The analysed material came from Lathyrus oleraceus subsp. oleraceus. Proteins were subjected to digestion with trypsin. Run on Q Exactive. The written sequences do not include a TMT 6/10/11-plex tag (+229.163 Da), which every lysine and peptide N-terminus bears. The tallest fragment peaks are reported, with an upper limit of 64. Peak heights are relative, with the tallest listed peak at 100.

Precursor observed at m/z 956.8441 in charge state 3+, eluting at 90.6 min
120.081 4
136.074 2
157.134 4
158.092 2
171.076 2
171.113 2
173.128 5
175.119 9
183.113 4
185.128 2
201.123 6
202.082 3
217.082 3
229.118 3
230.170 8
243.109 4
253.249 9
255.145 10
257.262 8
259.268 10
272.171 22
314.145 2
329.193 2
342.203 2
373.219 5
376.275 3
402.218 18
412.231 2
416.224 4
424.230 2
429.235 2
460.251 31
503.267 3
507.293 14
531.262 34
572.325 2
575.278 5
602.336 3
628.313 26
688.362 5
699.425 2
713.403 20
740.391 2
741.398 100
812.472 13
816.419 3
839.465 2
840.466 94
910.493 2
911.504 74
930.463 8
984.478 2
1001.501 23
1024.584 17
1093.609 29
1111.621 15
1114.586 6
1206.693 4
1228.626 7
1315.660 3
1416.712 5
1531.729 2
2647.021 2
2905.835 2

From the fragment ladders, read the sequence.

The precursor, m/z 956.8441 with charge state 3+, has neutral mass 2867.510 Da.

For the y series, read from the C-terminus and start from water plus a proton (19.018):
y1 175.119: +156.101 = R
y2 272.171: +97.052 = P
y3 373.219: +101.048 = T
y4 460.251: +87.032 = S
y5 575.278: +115.027 = D
y6 688.362: +113.084 = L/I
y7 816.419: +128.057 = Q
y8 930.463: +114.044 = N
y9 1001.501: +71.038 = A
y10 1114.586: +113.085 = L/I
y11 1228.626: +114.040 = N
y12 1315.660: +87.034 = S
y13 1416.712: +101.052 = T
y14 1531.729: +115.017 = D
End of the y ladder to MH+: 1336.79 = a stretch of undetermined residues

b series, read from the N-terminus, beginning at a proton (1.007):
b2 402.218: +401.211 = a gap consistent with D + G, after taking off the terminal +229.16
b3 531.262: +129.044 = E
b4 628.313: +97.051 = P
b5 741.398: +113.085 = L/I
b6 840.466: +99.068 = V
b7 911.504: +71.038 = A
b8 1024.584: +113.080 = L/I
b9 1111.621: +87.037 = S

From b 1111.621, y 1531.729 and the neutral mass: 226.18 = tentatively L/I + L/I

From these steps alone: [gap 401.211]EPLVALS[gap 226.18]DTSNLANQLDSTPR. I and L are not distinguished.

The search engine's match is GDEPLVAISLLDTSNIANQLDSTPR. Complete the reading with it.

The gap of 401.211 is [TMT6plex]-GD, calculated 401.211.
The gap of 226.18 is LL, calculated 226.168.
Peptide mass: 2867.508 Da (calculated).

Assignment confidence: near certain
Matched peaks:
b5	741.398
b6	840.466
b7	911.504
b3	531.262
y4	460.251
b9-H2O	1093.609
b4	628.313
y9	1001.501
y2	272.171
a5	713.403
b2	402.218
b8	1024.584
b9	1111.621
a6	812.472
y2-NH3	255.145
y1	175.119
y8	930.463
cleaved tag	230.170
y11	1228.626
y10	1114.586
int IS	201.123
y6	688.362
y5	575.278
int IS-CO	173.128
y13	1416.712
y3	373.219
int AI-CO	157.134
b10-H2O	1206.693
int IS-H2O	183.113
int NQ	243.109
a3	503.267
int DT	217.082
int SN	202.082
y12	1315.660
y7	816.419
int LD	229.118
int AI	185.128
y1-NH3	158.092
int LLD	342.203
int ANQ	314.145
y14	1531.729
y9-NH3	984.478
int VA	171.113
int SLLD	429.235